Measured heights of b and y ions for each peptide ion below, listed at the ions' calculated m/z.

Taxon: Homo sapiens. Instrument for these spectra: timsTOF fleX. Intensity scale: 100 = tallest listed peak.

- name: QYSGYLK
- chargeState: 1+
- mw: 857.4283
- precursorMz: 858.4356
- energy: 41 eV
# Ion m/z;int;Ion
730.377;47.2;y6
712.330;26.9;b6
599.246;68.5;b5
567.314;58.3;y5
480.282;84.3;y4
436.183;35.2;b4
423.260;100.0;y3
379.161;18.5;b3

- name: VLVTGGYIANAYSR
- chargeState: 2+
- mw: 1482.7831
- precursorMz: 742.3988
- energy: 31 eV
# Ion m/z;int;Ion
1271.638;9.7;y12
1172.569;87.1;y11
1071.522;74.2;y10
1014.500;64.5;y9
988.546;29.0;b10
957.479;100.0;y8
874.503;49.5;b9
803.466;95.7;b8
794.416;83.9;y7
690.382;55.9;b7
681.331;80.7;y6
610.294;82.8;y5
527.319;9.7;b6
496.251;88.2;y4
470.297;64.5;b5
425.214;64.5;y3
413.276;79.6;b4
312.228;81.7;b3
213.160;97.9;b2

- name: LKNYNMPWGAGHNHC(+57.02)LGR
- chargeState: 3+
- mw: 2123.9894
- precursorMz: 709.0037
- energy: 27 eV
# Ion m/z;int;Ion
1264.575;11.3;y11
1078.496;47.4;y10
950.437;34.0;y8
942.412;100.0;y16(2+)
885.391;69.1;y15(2+)
803.859;39.2;y14(2+)
764.376;66.0;b6
746.838;21.7;y13(2+)
681.318;71.1;y12(2+)
642.314;34.0;y5
539.752;86.6;y10(2+)
519.293;47.4;b4

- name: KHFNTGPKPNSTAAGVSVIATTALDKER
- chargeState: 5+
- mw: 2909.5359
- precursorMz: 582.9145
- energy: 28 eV
# Ion m/z;int;Ion
1303.722;20.2;y12
1117.621;50.9;y10
1004.537;37.0;y9
933.500;27.2;y8
910.489;31.8;b8
847.934;35.3;b17(2+)
832.452;27.7;y7
804.418;5.2;b16(2+)
801.446;28.3;y16(2+)
765.928;39.3;y15(2+)
754.884;34.7;b15(2+)
731.405;27.2;y6
730.409;50.3;y14(2+)
701.899;56.6;y13(2+)
690.855;48.6;b13(2+)
685.342;35.8;b6
652.364;64.7;y12(2+)
628.320;35.8;b5
604.812;35.3;b11(2+)
559.314;100.0;y10(2+)
527.273;10.4;b4
502.772;67.6;y9(2+)
413.230;41.0;b3
266.161;38.7;b2

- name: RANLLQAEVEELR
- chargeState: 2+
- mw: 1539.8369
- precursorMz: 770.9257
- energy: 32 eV
# Ion m/z;int;Ion
1366.733;77.1;b12
1253.648;70.5;b11
1086.579;42.6;y9
995.563;100.0;b9
973.495;31.2;y8
896.495;41.0;b8
845.436;67.2;y7
645.357;82.0;y5
288.203;93.5;y2

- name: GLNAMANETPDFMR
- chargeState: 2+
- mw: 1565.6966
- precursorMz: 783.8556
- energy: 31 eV
# Ion m/z;int;Ion
1392.592;17.7;b13
1282.555;8.8;y11
1261.552;29.2;b12
1211.518;7.5;y10
1080.478;48.3;y9
1009.441;13.6;y8
902.404;62.6;b9
895.398;28.6;y7
801.356;53.1;b8
766.355;47.6;y6
665.308;100.0;y5
568.255;36.7;y4
558.270;39.5;b6
487.233;83.7;b5
453.228;38.1;y3
356.193;97.3;b4
306.159;49.0;y2
285.156;34.7;b3

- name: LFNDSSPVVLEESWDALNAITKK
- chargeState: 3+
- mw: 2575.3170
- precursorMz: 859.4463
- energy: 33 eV
# Ion m/z;int;Ion
1232.124;59.3;y22(2+)
1158.589;100.0;y21(2+)
1044.055;84.1;y19(2+)
1000.539;33.6;y18(2+)
959.483;48.7;b9
957.023;33.6;y17(2+)
860.415;71.7;b8
858.962;47.8;y15(2+)
664.294;38.1;b6
577.262;40.7;b5
490.230;63.7;b4
375.203;42.5;b3
261.160;49.6;b2

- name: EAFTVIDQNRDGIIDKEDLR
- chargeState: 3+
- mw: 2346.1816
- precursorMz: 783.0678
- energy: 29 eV
# Ion m/z;int;Ion
1289.612;38.1;b11
1074.058;100.0;y18(2+)
1058.584;12.4;y9
1030.500;80.4;b18(2+)
1000.524;71.1;y17(2+)
950.000;60.8;y16(2+)
888.479;26.8;y7
776.383;42.3;b7
775.394;38.1;y6
660.367;40.2;y5
645.310;79.4;b11(2+)
587.796;95.9;b10(2+)
529.796;43.3;y9(2+)
348.155;63.9;b3
288.203;68.0;y2

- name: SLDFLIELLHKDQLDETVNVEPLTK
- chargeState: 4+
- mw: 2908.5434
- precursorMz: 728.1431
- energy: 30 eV
# Ion m/z;int;Ion
1129.610;25.8;y10
1112.578;58.7;b19(2+)
1055.557;28.9;b18(2+)
1006.023;78.4;b17(2+)
955.499;50.5;b16(2+)
931.513;44.3;b8
899.520;41.2;y8
800.451;81.4;y7
686.408;44.3;y6
587.340;46.4;y5
576.303;45.4;b5
458.297;73.2;y4
400.729;100.0;y7(2+)
316.150;83.5;b3

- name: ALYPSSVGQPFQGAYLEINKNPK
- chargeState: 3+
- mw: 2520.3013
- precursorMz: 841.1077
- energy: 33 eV
# Ion m/z;int;Ion
1189.658;7.2;y10
1169.097;10.4;y21(2+)
1118.620;11.1;y9
1087.566;100.0;y20(2+)
1039.039;12.4;y19(2+)
1000.510;4.9;b10
995.523;10.9;y18(2+)
955.557;13.1;y8
952.007;26.7;y17(2+)
903.457;14.1;b9
902.473;31.9;y16(2+)
873.962;25.5;y15(2+)
842.473;26.5;y7
809.933;32.9;y14(2+)
775.398;14.9;b8
761.407;15.1;y13(2+)
718.377;14.6;b7
713.430;16.8;y6
619.309;4.7;b6
478.282;10.9;y8(2+)
445.245;12.6;b4
348.192;32.4;b3

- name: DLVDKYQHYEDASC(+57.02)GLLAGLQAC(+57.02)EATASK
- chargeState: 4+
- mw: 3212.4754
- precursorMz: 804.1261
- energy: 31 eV
# Ion m/z;int;Ion
1224.579;12.2;b22(2+)
1135.541;41.8;y11
1125.031;90.8;b20(2+)
1078.520;65.3;y10
1068.489;25.5;b19(2+)
1004.459;47.9;b17(2+)
965.436;76.5;y9
947.917;47.9;b16(2+)
837.377;71.4;y8
766.340;51.0;y7
660.335;89.8;y13(2+)
606.309;9.2;y6
603.793;100.0;y12(2+)
406.230;89.8;y4

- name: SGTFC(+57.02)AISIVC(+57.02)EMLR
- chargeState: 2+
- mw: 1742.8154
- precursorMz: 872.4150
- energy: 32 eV
# Ion m/z;int;Ion
1569.711;13.4;b14
1325.586;14.9;b12
1120.585;53.7;y9
1007.501;95.5;y8
920.469;70.2;y7
824.361;56.7;b8
807.385;34.3;y6
737.329;100.0;b7

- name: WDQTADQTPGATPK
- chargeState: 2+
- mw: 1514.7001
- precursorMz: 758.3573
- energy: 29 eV
# Ion m/z;int;Ion
1329.628;24.2;y13
1272.549;27.5;b12
1086.543;67.0;y11
985.495;63.7;y10
946.390;82.4;b8
914.458;53.9;y9
845.342;91.2;b7
799.431;35.2;y8
671.372;100.0;y7
602.257;43.9;b5
570.325;91.2;y6
531.220;75.8;b4
430.172;58.3;b3
345.213;51.7;y3